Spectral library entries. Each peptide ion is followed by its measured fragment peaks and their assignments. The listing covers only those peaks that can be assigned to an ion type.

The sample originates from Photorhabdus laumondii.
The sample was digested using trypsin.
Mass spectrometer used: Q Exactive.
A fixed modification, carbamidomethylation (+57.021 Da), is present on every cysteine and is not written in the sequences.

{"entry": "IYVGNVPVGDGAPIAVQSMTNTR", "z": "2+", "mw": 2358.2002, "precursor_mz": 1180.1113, "mz": [1984.985,1984.009,1812.930,1713.864,1696.848,1695.854,1616.811,1517.739,1460.718,1345.692,1288.672,1217.633,1142.584,1007.495,936.457,906.967,857.433,848.427,837.388,709.329,646.357,629.330,622.296,618.362,547.288,530.261,519.294,497.236,491.258,434.203,390.211,376.223,370.210,369.177,329.149,277.155,276.167,271.140,249.160,175.119,172.072], "intensity": [28,25,35,999,62,39,33,168,45,196,34,373,28,117,71,24,125,26,128,86,242,124,28,84,127,153,33,70,45,54,23,40,79,52,26,118,42,135,53,34,23], "assignment": ["y20 iso1","y20","y18","y17","y17-NH3","y17-H2O","y16","y15","y14","y13","y12","y11","b12","y9","y8","y18 2+","y17 2+","y17-H2O 2+","y7","y6","b6","b6-NH3","y5","a6","b5","b5-NH3","a5","internal-PVGDGA","y4","internal-YVGN","y3","b3","internal-VGNV","internal-PVGD","internal-VGDG","b2","y2","internal-VGN","a2","y1","internal-GN"]}
Certainty: confident, 99%

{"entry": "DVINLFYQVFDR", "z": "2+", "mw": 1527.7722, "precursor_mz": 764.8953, "mz": [1314.687,1298.667,1297.664,1201.602,1184.575,1087.558,974.474,957.440,827.405,664.342,647.317,646.335,555.315,538.283,536.284,527.322,443.228,442.230,439.198,437.215,425.202,420.186,391.198,375.203,341.219,328.187,310.178,292.130,290.146,261.160,233.165,228.135,215.103,200.140,187.108,175.119,136.076,120.081], "intensity": [118,45,41,598,72,355,999,25,752,239,48,27,171,62,171,36,37,295,37,184,52,28,26,60,105,256,38,30,94,27,28,533,709,168,708,390,48,125], "assignment": ["y10","y10-NH3 iso1","y10-NH3","y9","y9-NH3","y8","y7","y7-NH3","y6","y5","y5-NH3","y5-H2O","b5","b5-NH3","y4","a5","b4 iso1","b4","internal-FYQ","y3","b4-NH3","y3-NH3","internal-YQV","internal-NLF","internal-INL","b3","b3-H2O","internal-YQ","y2","internal-LF","internal-LF-CO","internal-IN","b2","internal-IN-CO","a2","y1","immonium Y","immonium F"]}
Certainty: confident, 99%

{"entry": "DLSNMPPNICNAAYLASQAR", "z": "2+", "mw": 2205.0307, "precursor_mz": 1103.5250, "mz": [1645.817,1628.797,1548.760,1337.664,1224.580,1064.548,950.506,879.470,823.410,814.898,808.433,774.883,645.368,561.234,532.284,461.247,430.193,422.238,412.183,309.156,229.119,201.123,175.119], "intensity": [424,29,147,54,152,48,43,53,999,42,57,37,67,116,73,70,70,37,84,63,75,76,41], "assignment": ["y15","y15-NH3","y14","y12","y11","y10","y9","y8","y15 2+","y15-NH3 2+","y7","y14 2+","y6","b5","y5","y4","b4","internal-PPNI","b4-H2O","internal-PPN","b2","a2","y1"]}
Certainty: confident, 99%

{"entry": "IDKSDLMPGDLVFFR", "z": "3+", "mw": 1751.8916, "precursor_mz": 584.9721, "mz": [1072.495,950.510,853.457,803.397,796.436,785.384,775.403,681.409,672.361,654.349,644.368,568.325,559.271,482.265,475.759,469.256,452.232,447.189,444.247,383.192,357.214,322.187,316.151,305.162,286.141,270.108,244.130,229.119,201.123,175.119,155.082,127.087], "intensity": [88,999,676,319,292,51,58,344,375,86,58,526,157,72,659,550,50,59,88,132,49,108,127,45,68,420,54,86,101,207,164,58], "assignment": ["b10","y8","y7","b7","y6","b7-H2O","a7","y5","b6","b6-H2O","a6","y4","b5","internal-PGDLV","y8 2+","y3","y3-NH3","internal-SDLM","b4","internal-PGDL","b3","y2","internal-SDL","y2-NH3","internal-GDL","internal-PGD","internal-DK","b2","a2","y1","internal-PG","internal-PG-CO"]}
Certainty: confident, 99%

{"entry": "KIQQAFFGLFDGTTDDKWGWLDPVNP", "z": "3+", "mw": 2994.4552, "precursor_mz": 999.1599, "mz": [1784.855,1669.840,1441.681,1383.679,1295.682,1285.635,1277.120,1180.661,1078.529,1050.511,1050.020,1033.587,993.481,920.504,863.481,716.412,569.343,541.265,370.248,311.172,230.114,213.087,212.104], "intensity": [145,101,165,145,455,891,203,263,204,187,104,573,113,290,369,324,200,142,103,999,891,606,331], "assignment": ["b16","b15","y12","b24 2+","b11","b22 2+","b22-NH3 2+","b10","b19 2+","b18 2+ iso1","b18 2+","b9","p-NH3 3+","b8","b7","b6","b5","y5","b3","y3-H2O","y2","y2-NH3","y2-H2O"]}
Certainty: confident, 99%

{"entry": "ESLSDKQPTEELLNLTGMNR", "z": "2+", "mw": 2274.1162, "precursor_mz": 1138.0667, "mz": [1858.930,1743.909,1697.858,1615.813,1598.790,1597.811,1487.754,1470.733,1469.746,1390.697,1357.656,1289.653,1244.566,1160.610,1129.560,1129.062,1116.542,1115.526,1073.544,1031.566,1030.026,973.489,929.970,918.482,872.456,805.398,799.404,788.378,770.368,760.382,744.378,691.356,660.321,642.310,578.272,532.225,514.214,477.224,459.220,444.246,417.198,399.188,331.161,330.166,316.150,313.151,312.155,289.162,244.129,226.118,217.082,199.071,175.119], "intensity": [18,20,15,189,80,20,999,71,28,44,17,40,20,76,397,213,19,19,25,75,21,41,30,79,96,119,21,434,290,16,15,63,95,30,106,74,39,93,35,21,28,26,56,25,16,36,68,33,49,27,24,22,39], "assignment": ["y16","y15","b15","y14","y14-NH3","y14-H2O","y13","b13","y13-H2O","y12","b12","y11","b11","y10","p-NH3 2+","p-H2O 2+","b10 iso1","b10","y19 2+","y9","y18 2+","y17 2+","y16 2+","y8","y15 2+","y7","y14-H2O 2+","b7","b7-H2O","a7","y13 2+","y6","b6","b6-H2O","y5","b5","b5-H2O","y4","y4-H2O","internal-LSDK","b4","b4-H2O","internal-SDK","b3","internal-LSD","internal-SDK-H2O","b3-H2O","y2","internal-DK","internal-QP","b2","b2-H2O","y1"]}
Certainty: confident, 99%